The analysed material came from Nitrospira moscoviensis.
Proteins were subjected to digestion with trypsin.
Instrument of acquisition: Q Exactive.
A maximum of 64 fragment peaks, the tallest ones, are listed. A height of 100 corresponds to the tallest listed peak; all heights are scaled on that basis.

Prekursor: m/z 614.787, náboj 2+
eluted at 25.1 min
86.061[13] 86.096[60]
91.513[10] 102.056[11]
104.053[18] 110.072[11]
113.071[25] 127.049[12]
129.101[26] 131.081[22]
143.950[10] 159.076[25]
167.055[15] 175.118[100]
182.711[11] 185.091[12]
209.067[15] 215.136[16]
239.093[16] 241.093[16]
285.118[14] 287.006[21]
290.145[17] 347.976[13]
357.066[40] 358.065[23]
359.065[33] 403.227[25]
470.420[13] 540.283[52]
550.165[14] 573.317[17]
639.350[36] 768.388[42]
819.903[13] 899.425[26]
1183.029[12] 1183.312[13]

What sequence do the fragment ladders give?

With a charge of 2+, the precursor at m/z 614.787 amounts to 1227.559 Da as a neutral molecule.

y series, reading in from the C-terminus, initial value water plus a proton (19.018):
y1 175.118: +156.100 = R
y2 290.145: +115.027 = D
y3 403.227: +113.082 = L/I
y4 540.283: +137.056 = H
y5 639.350: +99.067 = V
y6 768.388: +129.038 = E
y7 899.425: +131.037 = M
Last y ion to whole peptide (MH+): 329.14 = a gap, not read here

Result: <gap 329.14>MEVHLDR, incomplete where a mass is shown. Each L may be isoleucine.

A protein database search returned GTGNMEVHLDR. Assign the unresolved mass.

- GTGN: calculated 329.134, observed 329.14
Whole peptide: calculated 1227.567 Da, measured 1227.559.

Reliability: 0.99
Peak labels:
175.118  y1
86.096  immonium L/I
540.283  y4
768.388  y6
639.350  y5
899.425  y7
159.076  b2
403.227  y3
131.081  a2
104.053  immonium M
290.145  y2
102.056  immonium E
110.072  immonium H